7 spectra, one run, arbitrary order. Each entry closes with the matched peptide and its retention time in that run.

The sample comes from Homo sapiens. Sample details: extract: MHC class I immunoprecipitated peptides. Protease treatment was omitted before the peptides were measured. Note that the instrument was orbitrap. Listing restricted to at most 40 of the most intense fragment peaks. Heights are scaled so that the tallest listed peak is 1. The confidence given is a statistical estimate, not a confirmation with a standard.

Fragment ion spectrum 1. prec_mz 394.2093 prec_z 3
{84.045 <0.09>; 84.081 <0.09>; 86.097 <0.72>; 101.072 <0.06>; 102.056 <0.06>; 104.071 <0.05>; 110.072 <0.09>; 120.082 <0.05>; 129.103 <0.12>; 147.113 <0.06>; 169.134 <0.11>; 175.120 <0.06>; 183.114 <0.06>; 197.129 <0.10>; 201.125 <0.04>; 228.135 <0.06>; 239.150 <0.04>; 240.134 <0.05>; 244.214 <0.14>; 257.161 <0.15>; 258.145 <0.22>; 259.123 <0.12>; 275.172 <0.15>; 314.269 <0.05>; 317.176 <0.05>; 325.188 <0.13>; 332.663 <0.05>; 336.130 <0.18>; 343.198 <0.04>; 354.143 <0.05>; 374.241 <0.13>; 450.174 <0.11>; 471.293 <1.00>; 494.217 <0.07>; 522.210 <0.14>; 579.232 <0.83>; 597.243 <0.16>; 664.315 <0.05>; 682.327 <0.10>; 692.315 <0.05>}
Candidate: ESHWGLPVQK (prob. 99%)
Assigned peaks:
471.293 y4
579.232 b5-H2O
86.097 Imm-L/I
258.145 y2-NH3
336.130 b3-H2O
597.243 b5
275.172 y2
257.161 y2-H2O
522.210 b4-H2O
325.188 int(PVQ)
374.241 y3
129.103 y1-H2O
169.134 int(PV-CO)
197.129 int(PV)
84.045 Imm-E-H2O
110.072 Imm-H
84.081 Imm-K-NH3
147.113 y1
228.135 int(VQ)
101.072 Imm-Q
102.056 a1
692.315 b6-H2O
354.143 b3
Retention time: 52.1 min

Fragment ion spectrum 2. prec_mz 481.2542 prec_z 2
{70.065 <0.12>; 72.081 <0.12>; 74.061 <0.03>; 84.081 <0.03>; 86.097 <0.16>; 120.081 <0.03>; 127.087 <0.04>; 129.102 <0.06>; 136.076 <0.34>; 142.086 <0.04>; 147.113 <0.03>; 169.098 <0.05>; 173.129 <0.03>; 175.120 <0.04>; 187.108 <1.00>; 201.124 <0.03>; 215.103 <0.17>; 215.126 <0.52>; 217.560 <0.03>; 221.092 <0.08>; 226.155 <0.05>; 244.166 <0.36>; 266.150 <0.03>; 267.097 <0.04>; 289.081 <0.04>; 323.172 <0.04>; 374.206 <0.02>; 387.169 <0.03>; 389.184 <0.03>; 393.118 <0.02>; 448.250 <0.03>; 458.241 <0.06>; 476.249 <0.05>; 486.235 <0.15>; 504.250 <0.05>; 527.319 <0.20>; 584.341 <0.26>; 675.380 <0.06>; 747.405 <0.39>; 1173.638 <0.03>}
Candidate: DVYGPSVPK (prob. 99%)
Assigned peaks:
187.108 a2
747.405 y7
244.166 y2
136.076 Imm-Y
584.341 y6
527.319 y5
215.103 b2
72.081 Imm-V
70.065 Imm-P
221.092 int(YG)
129.102 y1-H2O
226.155 y2-H2O
84.081 Imm-K-NH3
147.113 y1
374.206 y7²⁺
Retention time: 45.0 min

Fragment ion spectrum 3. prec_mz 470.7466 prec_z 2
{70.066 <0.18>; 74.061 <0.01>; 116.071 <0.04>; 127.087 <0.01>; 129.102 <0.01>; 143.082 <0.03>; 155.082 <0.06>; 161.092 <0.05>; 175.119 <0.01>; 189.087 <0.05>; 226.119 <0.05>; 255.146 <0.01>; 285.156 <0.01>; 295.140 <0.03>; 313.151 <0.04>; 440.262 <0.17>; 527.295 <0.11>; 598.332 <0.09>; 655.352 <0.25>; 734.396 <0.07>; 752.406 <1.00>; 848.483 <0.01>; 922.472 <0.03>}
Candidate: STPGASPAPR (prob. 99%)
Assigned peaks:
752.406 y8
655.352 y7
70.066 Imm-P
440.262 y4
527.295 y5
598.332 y6
734.396 y8-H2O
155.082 int(PG)
161.092 a2
226.119 int(PGA)
189.087 b2
313.151 int(PGAS)
127.087 int(PG-CO)
175.119 y1
74.061 Imm-T
255.146 y2-NH3
Retention time: 21.6 min

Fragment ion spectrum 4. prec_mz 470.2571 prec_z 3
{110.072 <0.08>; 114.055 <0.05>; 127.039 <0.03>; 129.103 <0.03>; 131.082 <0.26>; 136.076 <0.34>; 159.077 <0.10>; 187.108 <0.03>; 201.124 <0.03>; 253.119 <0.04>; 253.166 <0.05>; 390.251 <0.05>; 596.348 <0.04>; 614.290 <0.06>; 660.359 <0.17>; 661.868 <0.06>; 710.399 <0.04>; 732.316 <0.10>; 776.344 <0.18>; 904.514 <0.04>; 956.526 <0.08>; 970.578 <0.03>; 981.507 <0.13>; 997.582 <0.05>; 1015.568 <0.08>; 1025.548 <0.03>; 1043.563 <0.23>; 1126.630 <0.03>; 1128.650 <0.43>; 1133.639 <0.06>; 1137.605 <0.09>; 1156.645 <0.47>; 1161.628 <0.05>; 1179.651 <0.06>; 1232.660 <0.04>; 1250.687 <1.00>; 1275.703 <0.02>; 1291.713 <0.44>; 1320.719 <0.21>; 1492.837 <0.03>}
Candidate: SALRPSTSRSLYA (prob. 99%)
Assigned peaks:
1250.687 y11
1156.645 b11
1128.650 a11
136.076 Imm-Y
131.082 a2
1043.563 b10
660.359 b12²⁺
981.507 y9
159.077 b2
1137.605 y10
1015.568 a10
956.526 b9
253.119 y2
201.124 int(SL)
1025.548 b10-H2O
Retention time: 41.6 min

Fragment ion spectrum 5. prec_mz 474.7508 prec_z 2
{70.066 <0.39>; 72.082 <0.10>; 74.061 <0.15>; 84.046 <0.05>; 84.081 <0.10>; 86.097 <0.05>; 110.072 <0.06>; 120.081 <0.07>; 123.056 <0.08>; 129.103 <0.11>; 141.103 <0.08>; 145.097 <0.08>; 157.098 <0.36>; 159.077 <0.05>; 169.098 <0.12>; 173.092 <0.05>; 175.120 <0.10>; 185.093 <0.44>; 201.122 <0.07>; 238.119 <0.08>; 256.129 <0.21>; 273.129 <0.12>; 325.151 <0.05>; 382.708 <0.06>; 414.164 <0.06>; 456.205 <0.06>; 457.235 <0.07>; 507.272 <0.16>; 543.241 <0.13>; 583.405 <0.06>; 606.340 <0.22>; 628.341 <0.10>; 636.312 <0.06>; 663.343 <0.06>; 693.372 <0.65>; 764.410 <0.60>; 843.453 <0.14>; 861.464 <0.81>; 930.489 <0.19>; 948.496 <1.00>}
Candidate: SPASVCRTK (prob. 99%)
Assigned peaks:
948.496 prec
861.464 y8
693.372 y6
764.410 y7
185.093 b2
70.066 Imm-P
157.098 a2
606.340 y5
256.129 b3
507.272 y4
74.061 Imm-T
843.453 y8-H2O
169.098 int(PA)
129.103 y1-H2O
84.081 Imm-K-NH3
72.082 Imm-V
141.103 int(PA-CO)
238.119 b3-H2O
382.708 y7²⁺
159.077 int(AS)
325.151 b4-H2O
Retention time: 17.3 min

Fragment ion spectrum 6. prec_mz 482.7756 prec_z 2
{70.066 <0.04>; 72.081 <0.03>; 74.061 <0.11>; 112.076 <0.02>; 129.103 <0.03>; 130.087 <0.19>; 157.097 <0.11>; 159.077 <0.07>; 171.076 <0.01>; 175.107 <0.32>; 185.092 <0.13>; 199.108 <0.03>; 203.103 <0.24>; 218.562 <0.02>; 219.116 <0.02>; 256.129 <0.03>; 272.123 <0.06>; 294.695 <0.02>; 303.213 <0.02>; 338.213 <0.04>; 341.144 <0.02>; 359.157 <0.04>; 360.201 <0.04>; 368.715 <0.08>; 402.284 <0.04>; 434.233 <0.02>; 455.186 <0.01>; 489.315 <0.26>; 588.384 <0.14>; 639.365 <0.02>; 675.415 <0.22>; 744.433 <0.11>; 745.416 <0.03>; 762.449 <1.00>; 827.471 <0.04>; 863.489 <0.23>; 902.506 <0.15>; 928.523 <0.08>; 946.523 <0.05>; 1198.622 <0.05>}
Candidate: TTSSVSVKR (prob. 99%)
Assigned peaks:
762.449 y7
175.107 a2
489.315 y4
203.103 b2
863.489 y8
675.415 y6
588.384 y5
185.092 b2-H2O
74.061 a1
744.433 y7-H2O
272.123 b3-H2O
359.157 b4-H2O
402.284 y3
338.213 y6²⁺
72.081 Imm-V
745.416 y7-NH3
303.213 y2
294.695 y5²⁺
Retention time: 17.1 min

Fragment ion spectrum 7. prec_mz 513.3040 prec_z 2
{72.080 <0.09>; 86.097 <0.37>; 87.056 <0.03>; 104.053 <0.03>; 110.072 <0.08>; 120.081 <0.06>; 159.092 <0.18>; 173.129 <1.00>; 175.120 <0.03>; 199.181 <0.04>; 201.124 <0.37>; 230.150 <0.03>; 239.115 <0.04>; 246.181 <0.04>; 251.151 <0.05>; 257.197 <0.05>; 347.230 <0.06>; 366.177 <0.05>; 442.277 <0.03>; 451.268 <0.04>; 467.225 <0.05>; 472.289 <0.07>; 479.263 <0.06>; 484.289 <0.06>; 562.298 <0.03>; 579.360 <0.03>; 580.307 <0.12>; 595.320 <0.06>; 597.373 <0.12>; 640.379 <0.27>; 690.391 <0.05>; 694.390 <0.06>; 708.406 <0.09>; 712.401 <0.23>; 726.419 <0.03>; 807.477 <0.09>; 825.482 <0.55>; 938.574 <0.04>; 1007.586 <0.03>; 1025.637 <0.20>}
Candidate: SLLDLHTKV (prob. 99%)
Assigned peaks:
173.129 a2
825.482 y7
86.097 Imm-L/I
201.124 b2
712.401 y6
597.373 y5
807.477 y7-H2O
72.080 Imm-V
110.072 Imm-H
479.263 int(LDLH)
694.390 y6-H2O
484.289 y4
347.230 y3
366.177 int(DLH)
467.225 int(DLHT)
251.151 int(LH)
239.115 int(HT)
246.181 y2
938.574 y8
579.360 y5-H2O
230.150 int(TK)
Retention time: 61.9 min